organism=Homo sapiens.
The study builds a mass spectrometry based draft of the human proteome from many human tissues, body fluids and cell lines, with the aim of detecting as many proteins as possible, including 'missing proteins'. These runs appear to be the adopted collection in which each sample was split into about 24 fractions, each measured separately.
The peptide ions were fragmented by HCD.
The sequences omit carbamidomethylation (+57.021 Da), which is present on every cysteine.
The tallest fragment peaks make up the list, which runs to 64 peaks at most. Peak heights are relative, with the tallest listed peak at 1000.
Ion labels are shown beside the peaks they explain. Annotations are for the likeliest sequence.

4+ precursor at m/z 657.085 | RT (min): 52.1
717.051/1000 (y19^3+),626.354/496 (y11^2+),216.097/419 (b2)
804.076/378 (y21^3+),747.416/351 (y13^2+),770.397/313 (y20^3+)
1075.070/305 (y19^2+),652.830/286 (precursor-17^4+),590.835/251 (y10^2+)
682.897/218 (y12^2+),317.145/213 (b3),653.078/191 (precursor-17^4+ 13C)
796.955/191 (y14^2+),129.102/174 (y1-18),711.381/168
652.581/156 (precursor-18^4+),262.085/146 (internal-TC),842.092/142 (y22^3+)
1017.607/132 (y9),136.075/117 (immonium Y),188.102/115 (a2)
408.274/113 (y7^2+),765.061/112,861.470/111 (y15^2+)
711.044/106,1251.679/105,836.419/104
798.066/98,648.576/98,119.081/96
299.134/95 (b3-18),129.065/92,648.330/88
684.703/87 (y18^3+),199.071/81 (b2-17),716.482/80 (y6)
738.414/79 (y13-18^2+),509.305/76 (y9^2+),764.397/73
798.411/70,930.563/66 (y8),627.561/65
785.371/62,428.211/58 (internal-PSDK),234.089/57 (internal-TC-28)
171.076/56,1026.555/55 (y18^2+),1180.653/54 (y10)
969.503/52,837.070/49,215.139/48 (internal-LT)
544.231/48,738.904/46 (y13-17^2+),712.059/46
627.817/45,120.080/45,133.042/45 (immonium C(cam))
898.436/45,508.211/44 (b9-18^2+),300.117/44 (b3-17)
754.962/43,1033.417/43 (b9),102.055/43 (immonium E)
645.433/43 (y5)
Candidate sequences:
1. TNTCPSDKEVEIAYSDVAKRLTK (99%)
Elemental formula: C111H185N31O40S
Bond coverage: 16 of 22
Neutral mass: 2624.311 Da
Order not shown by the fragments: S6-K8, K19-K23